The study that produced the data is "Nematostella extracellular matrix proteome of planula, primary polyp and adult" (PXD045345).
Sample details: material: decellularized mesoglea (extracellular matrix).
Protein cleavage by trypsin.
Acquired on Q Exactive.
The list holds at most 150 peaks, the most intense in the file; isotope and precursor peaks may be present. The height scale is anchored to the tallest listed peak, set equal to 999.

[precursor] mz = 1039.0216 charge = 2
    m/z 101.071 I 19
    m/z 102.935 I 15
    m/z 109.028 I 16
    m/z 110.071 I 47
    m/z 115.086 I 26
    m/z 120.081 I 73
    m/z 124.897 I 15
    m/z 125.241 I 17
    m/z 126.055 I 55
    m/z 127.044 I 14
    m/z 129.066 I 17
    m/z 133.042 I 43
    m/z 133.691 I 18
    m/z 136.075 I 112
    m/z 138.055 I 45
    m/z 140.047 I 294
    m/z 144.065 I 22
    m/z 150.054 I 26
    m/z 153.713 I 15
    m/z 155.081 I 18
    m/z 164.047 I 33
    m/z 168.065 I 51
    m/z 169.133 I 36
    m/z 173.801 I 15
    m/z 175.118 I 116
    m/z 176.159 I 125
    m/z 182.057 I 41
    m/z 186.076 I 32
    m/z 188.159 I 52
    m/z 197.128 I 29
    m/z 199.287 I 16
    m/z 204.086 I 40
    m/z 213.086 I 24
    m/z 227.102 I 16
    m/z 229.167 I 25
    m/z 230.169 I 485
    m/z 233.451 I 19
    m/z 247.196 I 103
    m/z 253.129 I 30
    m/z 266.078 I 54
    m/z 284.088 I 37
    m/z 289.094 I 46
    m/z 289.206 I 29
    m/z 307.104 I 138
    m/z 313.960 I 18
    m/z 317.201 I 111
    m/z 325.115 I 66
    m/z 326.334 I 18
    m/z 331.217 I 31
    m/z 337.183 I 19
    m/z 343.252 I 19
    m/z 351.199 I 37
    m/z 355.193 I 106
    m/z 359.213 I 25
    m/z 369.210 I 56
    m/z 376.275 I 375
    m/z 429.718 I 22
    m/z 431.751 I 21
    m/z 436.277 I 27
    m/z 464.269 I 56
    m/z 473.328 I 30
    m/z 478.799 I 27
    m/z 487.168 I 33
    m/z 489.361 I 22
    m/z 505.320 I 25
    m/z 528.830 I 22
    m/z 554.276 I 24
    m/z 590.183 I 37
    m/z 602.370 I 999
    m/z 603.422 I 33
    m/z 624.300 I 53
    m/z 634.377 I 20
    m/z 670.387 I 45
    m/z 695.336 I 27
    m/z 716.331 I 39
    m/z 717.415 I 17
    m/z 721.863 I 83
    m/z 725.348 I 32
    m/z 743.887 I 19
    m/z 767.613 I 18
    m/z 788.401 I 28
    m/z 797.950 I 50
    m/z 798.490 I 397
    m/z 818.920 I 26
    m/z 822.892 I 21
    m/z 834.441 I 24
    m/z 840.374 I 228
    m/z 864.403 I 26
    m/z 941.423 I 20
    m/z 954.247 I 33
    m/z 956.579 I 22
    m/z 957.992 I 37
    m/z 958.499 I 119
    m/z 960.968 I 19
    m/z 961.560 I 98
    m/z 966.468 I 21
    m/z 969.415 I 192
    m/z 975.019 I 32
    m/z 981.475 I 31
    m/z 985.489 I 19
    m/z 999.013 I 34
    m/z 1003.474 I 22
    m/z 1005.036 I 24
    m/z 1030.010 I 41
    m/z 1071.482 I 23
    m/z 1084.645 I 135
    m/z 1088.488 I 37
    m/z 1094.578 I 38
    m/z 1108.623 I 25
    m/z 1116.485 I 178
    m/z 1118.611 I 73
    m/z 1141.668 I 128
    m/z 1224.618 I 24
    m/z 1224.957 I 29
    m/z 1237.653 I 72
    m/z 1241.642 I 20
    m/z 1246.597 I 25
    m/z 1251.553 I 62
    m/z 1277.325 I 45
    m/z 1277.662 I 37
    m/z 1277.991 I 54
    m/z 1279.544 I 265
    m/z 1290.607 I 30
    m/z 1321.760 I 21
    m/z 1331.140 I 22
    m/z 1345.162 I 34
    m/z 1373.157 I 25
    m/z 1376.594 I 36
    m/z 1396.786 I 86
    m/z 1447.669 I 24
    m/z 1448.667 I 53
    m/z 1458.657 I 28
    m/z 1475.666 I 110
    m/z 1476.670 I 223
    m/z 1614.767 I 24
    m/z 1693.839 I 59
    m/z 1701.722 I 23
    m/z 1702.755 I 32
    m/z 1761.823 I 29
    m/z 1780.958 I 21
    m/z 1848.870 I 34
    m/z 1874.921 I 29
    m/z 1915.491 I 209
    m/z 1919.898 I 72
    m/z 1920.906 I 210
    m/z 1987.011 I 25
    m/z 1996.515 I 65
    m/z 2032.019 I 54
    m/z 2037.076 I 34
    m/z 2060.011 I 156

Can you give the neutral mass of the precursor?
Using (m/z − 1.00728) × 2, the mass is 2076.029 Da.

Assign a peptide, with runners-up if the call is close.
1. [TMT6plex]-SFC[Carbamidomethyl]TDEFYPVPEK[TMT6plex]	very strong

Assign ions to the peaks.
120.081: F immonium
133.042: C(cam) immonium
136.075: Y immonium
169.133: int(PV-28)
197.128: int(PV)
227.102: int(PE)
230.169: intact tag
289.206: a1
317.201: b1
376.275: y1
436.277: a2
464.269: b2
505.320: y2
602.370: y3
624.300: b3
725.348: b4
798.490: y5
840.374: b5
941.423: a6
961.560: y6
969.415: b6
1030.010: parent-18(2+)
1088.488: a7
1108.623: y7
1116.485: b7
1237.653: y8
1251.553: a8
1279.544: b8
1376.594: b9
1447.669: a10
1475.666: b10

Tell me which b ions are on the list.
b1, b2, b3, b4, b5, b6, b7, b8, b9 and b10.

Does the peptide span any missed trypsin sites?
It has none.

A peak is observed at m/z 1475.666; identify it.
You are looking at b10 at m/z 1475.666, which corresponds to the first 10 residues (SFCTDEFYPV), charge 1+.